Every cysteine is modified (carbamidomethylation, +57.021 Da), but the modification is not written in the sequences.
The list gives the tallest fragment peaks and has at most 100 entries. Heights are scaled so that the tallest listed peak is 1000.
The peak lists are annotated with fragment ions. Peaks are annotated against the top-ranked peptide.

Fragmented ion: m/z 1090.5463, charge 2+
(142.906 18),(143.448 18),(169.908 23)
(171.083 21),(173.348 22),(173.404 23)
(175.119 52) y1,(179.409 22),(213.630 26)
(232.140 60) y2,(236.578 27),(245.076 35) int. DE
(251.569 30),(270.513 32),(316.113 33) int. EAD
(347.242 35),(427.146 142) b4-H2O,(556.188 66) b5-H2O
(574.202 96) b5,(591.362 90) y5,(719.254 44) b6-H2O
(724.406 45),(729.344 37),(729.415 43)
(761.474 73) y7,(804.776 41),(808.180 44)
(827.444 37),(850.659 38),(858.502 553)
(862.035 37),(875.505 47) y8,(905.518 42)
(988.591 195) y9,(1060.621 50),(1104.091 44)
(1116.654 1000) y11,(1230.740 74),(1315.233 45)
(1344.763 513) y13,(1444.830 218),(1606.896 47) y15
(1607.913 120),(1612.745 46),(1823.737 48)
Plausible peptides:
* EEADEYVDIGALNGIFVLGR (prob. 90%)
Mods: none | Molecular formula: C97H150N24O33 | Precursor error: -0.8 ppm | Bonds covered: 9 of 19 | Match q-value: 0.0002 | From protein: ATP-citrate synthase (Acly, Q91V92)

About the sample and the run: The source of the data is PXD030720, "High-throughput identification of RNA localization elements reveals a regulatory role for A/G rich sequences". The specimen is from Mus musculus. Digestion: trypsin. Recorded on Q Exactive HF. Multiply charged fragments may be listed at their singly charged m/z, since the data were charge-deconvoluted.